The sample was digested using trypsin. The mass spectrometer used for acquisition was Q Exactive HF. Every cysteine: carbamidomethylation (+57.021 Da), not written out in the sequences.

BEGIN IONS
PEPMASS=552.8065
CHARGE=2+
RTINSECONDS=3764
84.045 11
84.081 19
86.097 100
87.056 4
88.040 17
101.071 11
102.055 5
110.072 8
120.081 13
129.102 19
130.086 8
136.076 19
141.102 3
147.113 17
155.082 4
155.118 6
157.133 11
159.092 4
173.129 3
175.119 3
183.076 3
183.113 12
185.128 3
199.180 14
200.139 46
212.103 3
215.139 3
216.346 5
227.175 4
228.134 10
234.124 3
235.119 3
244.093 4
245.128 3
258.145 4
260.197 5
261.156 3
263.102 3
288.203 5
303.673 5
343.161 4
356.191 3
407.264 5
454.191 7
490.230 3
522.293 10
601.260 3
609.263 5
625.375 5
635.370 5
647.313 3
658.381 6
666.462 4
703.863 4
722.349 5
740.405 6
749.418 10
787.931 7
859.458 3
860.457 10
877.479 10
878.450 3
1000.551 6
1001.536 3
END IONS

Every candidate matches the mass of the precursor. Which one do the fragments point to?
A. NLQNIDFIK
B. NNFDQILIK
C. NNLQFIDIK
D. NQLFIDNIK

A, namely NLQNIDFIK.

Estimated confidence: 0.99
Explained peaks: immonium Q-NH3 at 84.05; immonium K-NH3 at 84.08; immonium L/I at 86.10; a1 at 87.06; immonium D at 88.04; immonium Q at 101.07; immonium F at 120.08; y1-H2O at 129.10; y1-NH3 at 130.09; y1 at 147.11; a2 at 200.14; b2 at 228.13; y2 at 260.20; int(DF) at 263.10; int(NID) at 343.16; b3 at 356.19; y3 at 407.26; int(NIDF) at 490.23; y4 at 522.29; y5 at 635.37; y6 at 749.42; y7-H2O at 859.46; y7-NH3 at 860.46; y7 at 877.48